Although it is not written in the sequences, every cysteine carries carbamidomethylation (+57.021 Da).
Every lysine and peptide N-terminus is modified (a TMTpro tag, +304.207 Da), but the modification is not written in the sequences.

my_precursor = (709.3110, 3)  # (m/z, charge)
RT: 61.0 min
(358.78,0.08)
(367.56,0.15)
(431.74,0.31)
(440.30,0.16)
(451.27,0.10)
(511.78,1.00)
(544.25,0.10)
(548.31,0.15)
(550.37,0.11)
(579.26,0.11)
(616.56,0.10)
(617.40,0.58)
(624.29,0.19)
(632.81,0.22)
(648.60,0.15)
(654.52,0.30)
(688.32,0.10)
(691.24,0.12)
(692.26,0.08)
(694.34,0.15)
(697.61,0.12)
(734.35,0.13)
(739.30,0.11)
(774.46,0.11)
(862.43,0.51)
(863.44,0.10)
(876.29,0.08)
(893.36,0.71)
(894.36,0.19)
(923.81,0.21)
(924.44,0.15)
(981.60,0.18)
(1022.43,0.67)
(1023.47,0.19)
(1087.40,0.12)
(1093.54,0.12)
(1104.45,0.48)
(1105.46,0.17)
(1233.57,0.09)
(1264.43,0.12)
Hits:
1. AGDWQCPNPGCGNQNF, probability 90%
Modified residues: only the fixed ones
Elemental formula: C83[13C]7H129N25[15N]2O29S2
Calculated mass: 2124.9066 Da
Explained intensity: 71%
Bond coverage: 8 of 15
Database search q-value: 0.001
Protein match: RNA-binding protein EWS (EWSR1, Q01844)
Protein positions: 519-534
Taxon: Homo sapiens
Order taken from the database: A1-D3, P7-N8, P9-G10, G12-Q14, N15-F16
Matched peaks: 431.74: b(5)++, 511.78: b(6)++, 548.31: b(3), 579.26: y(5), 617.40: b(8)++, 694.34: b(10)++, 734.35: b(4), 739.30: y(6), 774.46: b(11)++, 862.43: b(5), 863.44: b(5) iso1, 876.29: y(8)-NH3, 893.36: y(8), 894.36: y(8) iso1, 923.81: b(14)++, 1022.43: b(6), 1023.47: b(6) iso1, 1087.40: y(10)-NH3, 1104.45: y(10), 1105.46: y(10) iso1, 1233.57: b(8), 1264.43: y(11)

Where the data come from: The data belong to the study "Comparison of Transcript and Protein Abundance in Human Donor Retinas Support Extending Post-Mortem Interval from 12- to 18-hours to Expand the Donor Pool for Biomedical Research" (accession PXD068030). The sample analysed here came from Homo sapiens. Sample details: material: retina (macular punch inferior to fovea); mixed in multiplex: post-mortem interval 12 h and 18 h, 7 donors; fraction: high pH fraction 20% acetonitrile. The proteins had been digested by trypsin. Acquisition details: instrument Orbitrap Eclipse, fragmentation CID. Fragment masses are of low resolution, good to about 0.5 m/z.